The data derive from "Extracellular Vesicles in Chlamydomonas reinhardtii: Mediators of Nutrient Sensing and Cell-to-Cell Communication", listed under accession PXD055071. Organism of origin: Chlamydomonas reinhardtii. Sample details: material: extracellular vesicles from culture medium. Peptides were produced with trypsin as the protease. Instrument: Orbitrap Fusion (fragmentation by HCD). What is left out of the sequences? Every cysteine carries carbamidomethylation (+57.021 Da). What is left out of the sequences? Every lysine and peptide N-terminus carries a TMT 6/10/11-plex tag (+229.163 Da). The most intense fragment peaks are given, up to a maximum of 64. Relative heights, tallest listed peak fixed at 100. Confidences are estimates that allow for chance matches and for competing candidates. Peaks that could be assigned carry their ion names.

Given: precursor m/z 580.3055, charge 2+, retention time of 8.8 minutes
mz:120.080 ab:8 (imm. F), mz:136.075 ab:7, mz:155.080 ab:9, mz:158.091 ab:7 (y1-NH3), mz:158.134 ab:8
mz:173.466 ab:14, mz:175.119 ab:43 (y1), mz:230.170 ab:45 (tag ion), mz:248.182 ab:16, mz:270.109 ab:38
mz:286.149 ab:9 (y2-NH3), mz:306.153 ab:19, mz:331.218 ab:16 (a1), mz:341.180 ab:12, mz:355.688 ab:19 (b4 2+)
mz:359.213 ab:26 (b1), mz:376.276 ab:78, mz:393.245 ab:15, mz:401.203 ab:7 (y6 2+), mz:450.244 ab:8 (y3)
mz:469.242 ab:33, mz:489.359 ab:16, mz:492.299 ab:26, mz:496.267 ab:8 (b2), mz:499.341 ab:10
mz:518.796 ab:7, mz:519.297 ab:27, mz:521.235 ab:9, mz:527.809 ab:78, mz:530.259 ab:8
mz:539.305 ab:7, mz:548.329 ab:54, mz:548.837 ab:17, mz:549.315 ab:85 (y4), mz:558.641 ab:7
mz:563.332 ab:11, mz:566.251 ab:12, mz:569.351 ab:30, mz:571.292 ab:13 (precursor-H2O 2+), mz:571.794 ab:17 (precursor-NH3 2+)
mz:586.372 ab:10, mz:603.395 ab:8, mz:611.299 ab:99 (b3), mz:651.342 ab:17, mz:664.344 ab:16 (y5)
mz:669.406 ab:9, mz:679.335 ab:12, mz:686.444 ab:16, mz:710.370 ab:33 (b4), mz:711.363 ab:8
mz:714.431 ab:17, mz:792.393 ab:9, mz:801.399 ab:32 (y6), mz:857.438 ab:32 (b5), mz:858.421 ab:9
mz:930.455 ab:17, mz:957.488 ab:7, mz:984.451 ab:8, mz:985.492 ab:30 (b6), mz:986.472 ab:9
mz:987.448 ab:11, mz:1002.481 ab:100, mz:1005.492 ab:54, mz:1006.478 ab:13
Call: EHDVFQR
Reliability: 99%
Alternative assignments: none close
Modifications: only the fixed ones
Molecular formula: C48[13C]4H79N14[15N]O15
Monoisotopic mass: 1158.5985 Da
Precursor mass error: -1.7 ppm
Share of listed intensity explained: 38%
Bonds covered: 6 of 6
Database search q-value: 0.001
From protein: DnaJ-like protein (CHLRE_17g701500v5, A0A2K3CNY6)
Protein's organism: Chlamydomonas reinhardtii
Precursor neutral mass: 1158.596 Da